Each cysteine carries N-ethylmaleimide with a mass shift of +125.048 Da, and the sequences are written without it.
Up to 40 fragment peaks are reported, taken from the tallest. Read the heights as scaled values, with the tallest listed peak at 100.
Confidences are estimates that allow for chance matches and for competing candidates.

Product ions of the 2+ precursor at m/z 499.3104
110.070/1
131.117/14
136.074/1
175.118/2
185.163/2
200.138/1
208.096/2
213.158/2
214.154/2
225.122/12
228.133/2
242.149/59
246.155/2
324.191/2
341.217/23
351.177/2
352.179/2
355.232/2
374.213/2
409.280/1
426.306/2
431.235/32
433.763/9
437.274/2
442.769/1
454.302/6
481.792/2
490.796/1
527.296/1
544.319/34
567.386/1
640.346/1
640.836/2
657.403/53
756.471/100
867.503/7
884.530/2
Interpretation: LQVLIGQAR (prob. 99%)
PTMs: none | Precursor mass error: -1.8 ppm | Backbone bonds with an ion: 8 of 8 | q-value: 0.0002 | Order not shown by the fragments: none
Peak labels:
110.070/1 = n/a
131.117/14 = n/a
136.074/1 = n/a
175.118/2 = y1
185.163/2 = internal VL-CO
200.138/1 = internal QV-CO
208.096/2 = n/a
213.158/2 = internal VL
214.154/2 = a2
225.122/12 = b2-NH3
228.133/2 = internal QV
242.149/59 = b2
246.155/2 = y2
324.191/2 = b3-NH3
341.217/23 = b3
351.177/2 = n/a
352.179/2 = n/a
355.232/2 = n/a
374.213/2 = y3
409.280/1 = n/a
426.306/2 = a4
431.235/32 = y4
433.763/9 = n/a
437.274/2 = b4-NH3
442.769/1 = y8++
454.302/6 = b4
481.792/2 = n/a
490.796/1 = prec-NH3++
527.296/1 = y5-NH3
544.319/34 = y5
567.386/1 = b5
640.346/1 = n/a
640.836/2 = n/a
657.403/53 = y6
756.471/100 = y7
867.503/7 = y8-NH3
884.530/2 = y8

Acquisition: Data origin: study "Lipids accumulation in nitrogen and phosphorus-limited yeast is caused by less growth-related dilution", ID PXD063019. Organisms in this study: Yarrowia lipolytica and Rhodotorula toruloides. Proteins were subjected to digestion with trypsin. The fragmentation method was HCD.